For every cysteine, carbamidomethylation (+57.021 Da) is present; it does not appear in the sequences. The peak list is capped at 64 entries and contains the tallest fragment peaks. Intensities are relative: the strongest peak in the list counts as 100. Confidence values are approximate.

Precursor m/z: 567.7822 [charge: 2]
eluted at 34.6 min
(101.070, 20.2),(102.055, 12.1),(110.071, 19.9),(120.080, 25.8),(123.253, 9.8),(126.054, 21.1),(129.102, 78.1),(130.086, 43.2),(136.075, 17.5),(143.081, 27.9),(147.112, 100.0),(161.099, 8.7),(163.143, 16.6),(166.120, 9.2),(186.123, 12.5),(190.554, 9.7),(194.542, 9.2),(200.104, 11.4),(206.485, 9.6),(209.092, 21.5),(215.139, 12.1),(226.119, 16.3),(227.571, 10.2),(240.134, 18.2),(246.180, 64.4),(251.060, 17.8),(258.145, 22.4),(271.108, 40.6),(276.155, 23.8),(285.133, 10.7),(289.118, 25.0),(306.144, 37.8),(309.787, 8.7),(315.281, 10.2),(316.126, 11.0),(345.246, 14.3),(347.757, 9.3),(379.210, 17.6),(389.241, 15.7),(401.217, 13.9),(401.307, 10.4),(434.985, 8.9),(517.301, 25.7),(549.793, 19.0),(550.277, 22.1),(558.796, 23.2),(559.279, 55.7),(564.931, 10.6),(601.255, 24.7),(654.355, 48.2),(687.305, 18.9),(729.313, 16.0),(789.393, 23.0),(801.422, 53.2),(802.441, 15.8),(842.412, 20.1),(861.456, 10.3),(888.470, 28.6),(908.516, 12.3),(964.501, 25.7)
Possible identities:
  (ac)-QYFHQLEK (confident, 99%)
Modifications: acetylation on the N-terminus; Calculated mass: 1133.5506 Da; Backbone bonds with an ion: 7 of 7; Protein: Leucine-rich PPR motif-containing protein, mitochondrial (LRPPRC, P42704); Protein positions: 606-613; Species: Homo sapiens; Precursor neutral mass: 1133.550 Da; Residues the ladder does not order: none
Peak labels: 147.11 is y1; 129.10 is y1-H2O; 559.28 is precursor-NH3 2+; 801.42 is y6; 654.36 is y5; 130.09 is y1-NH3; 306.14 is a2; 143.08 is a1; 120.08 is immonium F; 517.30 is y4; 964.50 is y7; 276.16 is y2; 258.15 is y2-H2O; 101.07 is immonium Q; 110.07 is immonium H; 379.21 is HQL internal; 136.08 is immonium Y; 729.31 is b5-NH3; 389.24 is y3; 401.22 is y6 2+; 102.06 is immonium E; 316.13 is b2-H2O; 285.13 is FH internal

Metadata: organism=Homo sapiens. Proteins were cut into peptides with trypsin. MS/MS fragmentation: HCD.